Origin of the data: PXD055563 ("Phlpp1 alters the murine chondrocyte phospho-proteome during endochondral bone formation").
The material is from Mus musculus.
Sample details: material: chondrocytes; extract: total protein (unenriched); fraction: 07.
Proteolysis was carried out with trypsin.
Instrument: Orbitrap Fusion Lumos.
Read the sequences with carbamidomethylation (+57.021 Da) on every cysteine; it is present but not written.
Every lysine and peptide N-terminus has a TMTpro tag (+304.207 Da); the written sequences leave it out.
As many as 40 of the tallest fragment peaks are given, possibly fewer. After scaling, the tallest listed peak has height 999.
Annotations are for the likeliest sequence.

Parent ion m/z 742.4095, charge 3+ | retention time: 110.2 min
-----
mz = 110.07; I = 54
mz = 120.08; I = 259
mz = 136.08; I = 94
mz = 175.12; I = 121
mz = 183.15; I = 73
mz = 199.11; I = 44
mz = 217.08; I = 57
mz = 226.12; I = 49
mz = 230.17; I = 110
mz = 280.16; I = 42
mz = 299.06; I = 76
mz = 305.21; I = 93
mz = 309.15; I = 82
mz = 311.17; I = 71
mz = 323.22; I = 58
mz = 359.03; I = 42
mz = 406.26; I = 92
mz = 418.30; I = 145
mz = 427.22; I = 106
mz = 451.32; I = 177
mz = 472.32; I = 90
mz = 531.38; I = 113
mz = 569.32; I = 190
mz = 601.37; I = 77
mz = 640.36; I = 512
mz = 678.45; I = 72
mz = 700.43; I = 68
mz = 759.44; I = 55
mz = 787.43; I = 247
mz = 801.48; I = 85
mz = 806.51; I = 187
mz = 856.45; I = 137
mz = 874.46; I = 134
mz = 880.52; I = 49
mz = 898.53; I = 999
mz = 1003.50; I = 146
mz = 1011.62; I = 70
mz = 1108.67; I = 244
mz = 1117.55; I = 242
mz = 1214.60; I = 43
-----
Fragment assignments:
- 175.12: y1
- 472.32: y4
- 601.37: y5
- 700.43: y6
- 801.48: y7
- 898.53: y8
- 1011.62: y9
- 1108.67: y10
- 406.26: b1
- 569.32: b2
- 640.36: b3
- 787.43: b4
- 874.46: b5
- 1003.50: b6
- 1117.55: b7
- 1214.60: b8
- 880.52: y8-H2O
- 856.45: b5-H2O
- 759.44: a4
- 199.11: int(PT)
- 217.08: int(SE)
- 427.22: int(PTVE)
- 120.08: Imm-F
- 136.08: Imm-Y
- 305.21: whole tag
Proposed peptide: TYAFSENPLPTVEIAIR
Assignment confidence: confident, 99%
PTMs: only the fixed ones | Theoretical neutral mass: 2224.2064 Da | Precursor error: +0.1 ppm | Share of listed intensity explained: 76% | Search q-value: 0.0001 | Precursor neutral mass: 2224.207 Da | Stretches of unproven order: I14-I16